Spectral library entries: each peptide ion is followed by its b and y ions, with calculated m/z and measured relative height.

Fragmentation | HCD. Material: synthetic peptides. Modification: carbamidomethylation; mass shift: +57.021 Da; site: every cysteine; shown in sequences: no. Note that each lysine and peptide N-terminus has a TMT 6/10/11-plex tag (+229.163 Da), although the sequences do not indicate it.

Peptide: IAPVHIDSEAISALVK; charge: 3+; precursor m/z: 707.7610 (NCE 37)
343.254 24 b1
374.239 100 b5^2
376.276 87 y1
414.291 20 b2
430.781 24 b6^2
475.344 50 y2
488.295 79 b7^2
511.344 6 b3
531.811 25 b8^2
588.428 34 y3
596.332 65 b9^2
610.413 98 b4
631.364 4 y10^2
631.851 79 b10^2
659.465 34 y4
688.393 9 b11^2
731.909 5 b12^2
746.497 76 y5
747.471 40 b5
767.427 11 b13^2
859.581 24 y6
860.556 10 b6
873.504 8 b15^2
930.619 17 y7
975.582 5 b7
1059.661 4 y8
1146.693 8 y9
1191.657 3 b9
1261.720 13 y10
1262.694 6 b10
1374.804 2 y11
1375.778 2 b11

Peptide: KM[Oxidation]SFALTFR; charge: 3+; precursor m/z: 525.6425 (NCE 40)
175.119 100 y1
294.218 21 b1^2
322.187 15 y2
367.735 2 b2^2
411.251 5 b3^2
423.235 11 y3
484.786 13 b4^2
520.304 25 b5^2
536.319 11 y4
576.846 12 b6^2
607.356 20 y5
627.370 7 b7^2
754.425 44 y6
821.496 3 b3
841.457 26 y7

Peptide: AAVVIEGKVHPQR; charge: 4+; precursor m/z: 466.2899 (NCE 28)
175.119 7 y1
200.619 5 y3^2
269.148 6 y4^2
301.207 2 b1
303.178 2 y2
318.682 2 y5^2
331.877 1 y6^3
350.884 21 y7^3
372.244 18 b2
393.898 9 y8^3
400.230 44 y3
431.593 28 y9^3
464.616 12 y10^3
471.313 80 b3
488.310 15 b10^3
497.311 5 y6^2
521.317 1 y12^3
525.822 56 y7^2
537.289 9 y4
563.347 3 b12^3
570.381 74 b4
590.343 100 y8^2
613.897 13 b8^2
636.358 3 y5
646.885 59 y9^2
663.431 21 b9^2
683.465 9 b5
696.420 7 y10^2
731.961 2 b10^2
812.508 3 b6

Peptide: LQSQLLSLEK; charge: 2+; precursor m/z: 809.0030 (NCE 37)
343.254 96 b1
376.276 89 y1
471.313 78 b2
505.318 50 y2
558.345 37 b3
618.402 35 y3
686.403 100 b4
705.434 83 y4
799.488 87 b5
818.518 54 y5
912.572 59 b6
931.603 30 y6
999.604 37 b7
1059.661 11 y7
1112.688 9 b8
1146.693 26 y8
1241.730 17 b9
1274.752 20 y9

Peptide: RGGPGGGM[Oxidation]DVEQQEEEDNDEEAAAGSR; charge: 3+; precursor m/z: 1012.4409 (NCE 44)
175.119 58 y1
262.151 12 y2
319.172 35 y3
327.698 8 b5^2
356.209 8 b6^2
384.719 23 b7^2
386.271 27 b1
390.210 38 y4
443.293 8 b2
461.247 42 y5
500.314 12 b3
515.750 58 b9^2
532.284 81 y6
565.285 4 b10^2
629.806 8 b11^2
654.388 8 b5
661.326 50 y7
711.410 12 b6
768.431 23 b7
790.369 100 y8
905.396 19 y9
1003.414 8 y18^2
1019.439 54 y10
1030.494 12 b9
1134.466 23 y11
1263.508 15 y12
1392.551 12 y13
1521.594 8 y14

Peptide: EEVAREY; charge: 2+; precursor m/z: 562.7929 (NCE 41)
182.081 28 y1
359.213 27 b1
407.735 23 b5^2
467.225 4 y3
472.256 3 b6^2
488.255 100 b2
538.262 12 y4
587.324 83 b3
637.330 21 y5
658.361 51 b4
766.373 27 y6

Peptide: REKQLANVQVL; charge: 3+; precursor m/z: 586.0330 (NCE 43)
132.102 7 y1
231.170 4 y2
436.790 2 b3^2
500.819 6 b4^2
515.314 2 b2
557.361 9 b5^2
572.340 2 y5
592.879 16 b6^2
649.901 100 b7^2
699.435 11 b8^2
763.464 7 b9^2
1298.794 2 b7
1370.820 1 y10

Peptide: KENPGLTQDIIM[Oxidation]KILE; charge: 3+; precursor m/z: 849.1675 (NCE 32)
148.060 2 y1
261.145 4 y2
294.218 4 b1^2
358.739 7 b2^2
366.247 2 y4^2
415.760 16 b3^2
492.798 20 b5^2
549.340 36 b6^2
599.863 31 b7^2
663.893 22 b8^2
721.406 100 b9^2
731.486 18 y4
777.948 58 b10^2
830.514 16 b3
834.490 31 b11^2
858.494 7 y13^2
878.522 13 y5
908.008 7 b12^2
984.588 4 b5
991.606 13 y6
1097.672 9 b6
1104.690 7 y7
1143.179 4 b14^2
1219.717 9 y8
1347.776 4 y9
1448.823 4 y10

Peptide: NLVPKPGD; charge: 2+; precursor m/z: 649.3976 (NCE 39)
288.119 13 y3
344.213 64 b1
457.297 100 b2
505.842 31 b5^2
556.366 84 b3
582.879 4 b7^2
645.377 9 y4
653.418 2 b4
742.430 68 y5
841.498 8 y6
954.582 2 y7

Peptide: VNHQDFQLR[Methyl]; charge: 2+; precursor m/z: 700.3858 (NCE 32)
189.135 100 y1
302.219 8 y2
329.239 44 b1
354.703 4 b4^2
412.217 24 b5^2
430.277 5 y3
443.282 32 b2
485.751 20 b6^2
536.270 18 y8^2
549.780 56 b7^2
577.346 85 y4
580.340 23 b3
606.322 17 b8^2
692.373 76 y5
708.399 16 b4
820.431 17 y6
823.426 62 b5
957.490 19 y7
970.494 9 b6
1071.533 43 y8
1098.553 18 b7
1211.637 14 b8